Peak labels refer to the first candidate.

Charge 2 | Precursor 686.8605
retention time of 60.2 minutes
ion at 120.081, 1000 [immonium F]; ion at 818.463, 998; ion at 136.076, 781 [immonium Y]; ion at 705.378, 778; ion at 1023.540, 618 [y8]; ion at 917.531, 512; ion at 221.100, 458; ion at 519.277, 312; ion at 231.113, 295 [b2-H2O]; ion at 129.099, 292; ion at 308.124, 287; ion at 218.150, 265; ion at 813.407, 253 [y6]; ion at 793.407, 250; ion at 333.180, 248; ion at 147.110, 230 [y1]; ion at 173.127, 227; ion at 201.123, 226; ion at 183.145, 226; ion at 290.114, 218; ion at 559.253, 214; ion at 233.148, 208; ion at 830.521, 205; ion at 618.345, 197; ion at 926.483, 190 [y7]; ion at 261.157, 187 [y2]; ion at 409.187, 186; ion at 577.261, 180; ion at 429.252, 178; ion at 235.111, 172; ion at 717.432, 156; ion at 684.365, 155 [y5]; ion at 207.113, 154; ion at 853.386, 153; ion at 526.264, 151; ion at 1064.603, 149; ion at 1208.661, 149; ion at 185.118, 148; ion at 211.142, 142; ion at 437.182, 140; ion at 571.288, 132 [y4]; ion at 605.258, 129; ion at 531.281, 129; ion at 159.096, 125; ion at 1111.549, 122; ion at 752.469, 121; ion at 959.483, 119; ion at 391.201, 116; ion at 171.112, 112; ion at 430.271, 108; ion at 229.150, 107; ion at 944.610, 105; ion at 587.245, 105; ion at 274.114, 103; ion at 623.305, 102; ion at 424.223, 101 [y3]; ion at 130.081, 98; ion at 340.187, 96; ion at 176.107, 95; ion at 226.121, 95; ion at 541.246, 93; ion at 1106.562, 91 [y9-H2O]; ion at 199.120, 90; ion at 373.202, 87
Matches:
#1 FTTPIELFYNK (0.99)
Modified residues: none; Molecular formula: C67H97N13O18; Monoisotopic mass: 1371.7075 Da; Mass error: -0.7 ppm; Backbone bonds with an ion: 8 of 10; Neutral mass: 1371.706 Da; Termini: one end was not made by the enzyme; Residues the ladder does not order: F1-T3

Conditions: Proteolytic enzyme: trypsin.